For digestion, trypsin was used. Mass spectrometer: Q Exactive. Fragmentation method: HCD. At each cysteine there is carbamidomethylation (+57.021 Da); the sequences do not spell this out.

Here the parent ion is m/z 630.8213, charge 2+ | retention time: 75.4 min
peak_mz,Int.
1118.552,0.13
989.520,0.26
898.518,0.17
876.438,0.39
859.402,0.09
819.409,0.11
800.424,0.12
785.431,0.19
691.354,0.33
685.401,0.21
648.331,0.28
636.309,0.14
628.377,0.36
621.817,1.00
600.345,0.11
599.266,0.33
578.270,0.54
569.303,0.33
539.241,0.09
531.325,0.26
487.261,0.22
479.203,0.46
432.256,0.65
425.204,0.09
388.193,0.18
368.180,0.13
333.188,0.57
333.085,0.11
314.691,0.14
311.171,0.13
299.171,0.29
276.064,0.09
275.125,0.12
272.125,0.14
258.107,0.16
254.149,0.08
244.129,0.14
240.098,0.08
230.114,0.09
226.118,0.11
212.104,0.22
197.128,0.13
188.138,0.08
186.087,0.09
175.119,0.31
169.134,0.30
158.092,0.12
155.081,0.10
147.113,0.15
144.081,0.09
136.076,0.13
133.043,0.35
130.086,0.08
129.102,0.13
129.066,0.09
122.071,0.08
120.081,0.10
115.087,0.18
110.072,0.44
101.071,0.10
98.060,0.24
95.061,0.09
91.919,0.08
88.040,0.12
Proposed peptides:
1. QE(+14.02)IGQIVGCSR, 0.90
Mods: methylation on E2; Error: -0.9 ppm; Intensity explained: 37%; Observed mass: 1259.628 Da; Order taken from the database: Q1-E2, G8-S10
Marked peaks:
- 101.071: a1
- 133.043: C(cam) immonium
- 158.092: y1-NH3
- 175.119: y1
- 244.129: a2
- 272.125: b2
- 299.171: internal-IGQ
- 368.180: b3-NH3
- 425.204: b4-NH3
- 479.203: y4
- 578.270: y5
- 621.817: precursor-H2O²⁺
- 691.354: y6
- 819.409: y7
- 859.402: y8-NH3
- 876.438: y8
- 989.520: y9